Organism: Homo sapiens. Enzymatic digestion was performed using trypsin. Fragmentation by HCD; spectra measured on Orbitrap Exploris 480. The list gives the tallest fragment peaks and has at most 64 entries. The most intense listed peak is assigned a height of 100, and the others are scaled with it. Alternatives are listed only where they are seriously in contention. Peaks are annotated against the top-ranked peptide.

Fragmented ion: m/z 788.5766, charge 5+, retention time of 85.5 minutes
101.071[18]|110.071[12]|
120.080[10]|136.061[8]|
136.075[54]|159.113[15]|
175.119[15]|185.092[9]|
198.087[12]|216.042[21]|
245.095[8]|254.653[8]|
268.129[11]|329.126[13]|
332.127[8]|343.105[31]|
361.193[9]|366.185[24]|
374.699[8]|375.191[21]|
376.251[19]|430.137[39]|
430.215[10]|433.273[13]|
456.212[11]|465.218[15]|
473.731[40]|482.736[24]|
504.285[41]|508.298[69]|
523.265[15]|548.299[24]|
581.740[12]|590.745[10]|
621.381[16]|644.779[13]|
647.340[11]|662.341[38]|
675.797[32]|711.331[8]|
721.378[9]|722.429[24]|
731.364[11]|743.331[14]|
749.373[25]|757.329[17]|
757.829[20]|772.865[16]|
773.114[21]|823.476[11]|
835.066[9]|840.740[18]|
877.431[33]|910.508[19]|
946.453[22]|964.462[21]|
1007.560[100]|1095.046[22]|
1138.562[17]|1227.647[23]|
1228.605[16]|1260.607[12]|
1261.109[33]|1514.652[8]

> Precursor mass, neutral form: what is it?
The m/z less the proton mass (1.00728), all multiplied by 5, is 3937.847 Da.

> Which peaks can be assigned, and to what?
Q immonium 101.071, H immonium 110.071, F immonium 120.080, Y immonium 136.075, y1 175.119, int SP 185.092, Y(ph) immonium 216.042, int PM(+15.99) 245.095, y4^2 254.653, int PM(+15.99)S 332.127, int VY(+79.97) 343.105, b1 376.251, int SVY(+79.97) 430.137, b2 433.273, y9^2 504.285, y4 508.298, b3 548.299, y5 621.381, b4 662.341, a5 721.378, y6 722.429, b5-18 731.364, b5 749.373, y7 823.476, y23^3 840.740, b6 877.431, y8 910.508, b7-18 946.453, b7 964.462, y9 1007.560, y20^2 1095.046, y21^2 1138.562, y11 1227.647, y23-64^2 1228.605, y23^2 1260.607, y23^2 isotope 1261.109

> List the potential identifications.
(+304.21)-AGDNSQSVY(+79.97)IPM(+15.99)SPGAHHFDSLGYPSTTLPVHR
Certainty: 90%
Not ruled out: (+304.21)-AGDNSQS(+79.97)VYIPM(+15.99)SPGAHHFDSLGYPSTTLPVHR (prob. 5%)
Positional isomers that this scan does not fully resolve.

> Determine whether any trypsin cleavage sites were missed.
No missed cleavages.

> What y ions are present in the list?
y1, y4, y5, y6, y7, y8, y9, y11, y20, y21 and y23.